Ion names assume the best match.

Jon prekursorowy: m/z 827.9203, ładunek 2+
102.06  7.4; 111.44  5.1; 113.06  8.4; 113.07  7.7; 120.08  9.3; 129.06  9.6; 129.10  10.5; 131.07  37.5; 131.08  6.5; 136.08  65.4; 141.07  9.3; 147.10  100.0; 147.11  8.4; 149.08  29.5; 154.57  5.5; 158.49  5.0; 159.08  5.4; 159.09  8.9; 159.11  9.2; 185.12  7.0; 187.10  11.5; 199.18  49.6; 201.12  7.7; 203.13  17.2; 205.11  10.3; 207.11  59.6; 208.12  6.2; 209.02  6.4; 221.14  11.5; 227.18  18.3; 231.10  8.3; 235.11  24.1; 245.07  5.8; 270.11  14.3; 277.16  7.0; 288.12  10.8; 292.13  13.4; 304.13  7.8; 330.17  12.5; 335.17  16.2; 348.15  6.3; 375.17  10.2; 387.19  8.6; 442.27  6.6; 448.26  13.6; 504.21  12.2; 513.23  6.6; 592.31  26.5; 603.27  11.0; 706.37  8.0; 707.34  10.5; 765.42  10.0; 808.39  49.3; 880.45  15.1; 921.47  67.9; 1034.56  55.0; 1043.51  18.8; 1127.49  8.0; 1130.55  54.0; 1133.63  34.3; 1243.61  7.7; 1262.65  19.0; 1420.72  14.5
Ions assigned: y1 147.11, y3 335.17, y4 448.26, y6 592.31, y7 707.34, y8 808.39, y9 921.47, y10 1034.56, y11 1133.63, y12 1262.65, y14 1420.72, b2 235.11, b3 292.13, y1-H2O 129.10, b4-H2O 375.17, b5-H2O 504.21, b6-H2O 603.27, a2 207.11, internal GT-CO 131.08, internal GT-H2O 141.07, internal GT 159.08, internal IL-CO 199.18, internal SL 201.12, internal IL 227.18, internal TE 231.10, internal GTE-H2O 270.11, internal GTE 288.12, internal TEV 330.17, immonium E 102.06, immonium Y 136.08
Putative peptide: AYGTEVILTDGSLGMK (confidence 99%)
Molecular formula: C72H119N17O25S | Explained intensity: 59% | Cleavages seen: 12 of 15 | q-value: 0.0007 | Neutral mass: 1653.826 Da | Order not fixed by the main ion series: A1-Y2, G11-S12, G14-M15

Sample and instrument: Enzyme: trypsin. Measured on Q Exactive HF (HCD).